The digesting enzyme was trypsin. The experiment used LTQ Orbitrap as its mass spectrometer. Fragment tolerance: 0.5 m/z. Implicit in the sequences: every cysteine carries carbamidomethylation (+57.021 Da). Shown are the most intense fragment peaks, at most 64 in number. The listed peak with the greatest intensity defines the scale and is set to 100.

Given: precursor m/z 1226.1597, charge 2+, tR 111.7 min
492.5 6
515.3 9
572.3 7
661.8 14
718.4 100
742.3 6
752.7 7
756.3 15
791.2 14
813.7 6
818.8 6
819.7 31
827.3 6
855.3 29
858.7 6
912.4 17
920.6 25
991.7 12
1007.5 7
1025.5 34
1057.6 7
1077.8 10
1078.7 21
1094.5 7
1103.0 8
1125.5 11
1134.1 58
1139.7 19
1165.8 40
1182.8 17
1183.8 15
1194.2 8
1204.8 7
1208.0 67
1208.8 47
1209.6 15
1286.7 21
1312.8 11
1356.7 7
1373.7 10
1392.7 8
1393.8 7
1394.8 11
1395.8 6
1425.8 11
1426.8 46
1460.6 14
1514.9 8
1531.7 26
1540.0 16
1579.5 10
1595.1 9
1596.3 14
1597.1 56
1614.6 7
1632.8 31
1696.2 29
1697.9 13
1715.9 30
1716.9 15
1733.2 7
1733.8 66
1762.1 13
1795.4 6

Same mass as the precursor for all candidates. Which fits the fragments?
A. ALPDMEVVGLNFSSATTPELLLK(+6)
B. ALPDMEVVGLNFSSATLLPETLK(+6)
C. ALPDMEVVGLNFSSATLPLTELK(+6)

A, which is ALPDMEVVGLNFSSATTPELLLK(+6). A count of matched b and y ions gives 25 for A, 22 for B and 22 for C.

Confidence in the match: firm
What each peak is: 492.5 (y4) | 718.4 (y6) | 819.7 (y7) | 920.6 (y8) | 991.7 (y9) | 1078.7 (y10) | 1165.8 (y11) | 1312.8 (y12) | 1426.8 (y13) | 1540.0 (y14) | 1597.1 (y15) | 1696.2 (y16) | 1134.1 (y21^2) | 756.3 (b7) | 855.3 (b8) | 912.4 (b9) | 1025.5 (b10) | 1139.7 (b11) | 1286.7 (b12) | 1373.7 (b13) | 1460.6 (b14) | 1531.7 (b15) | 1632.8 (b16) | 1733.8 (b17) | 1007.5 (b10-H2O) | 1356.7 (b13-NH3) | 1715.9 (b17-H2O) | 827.3 (a8)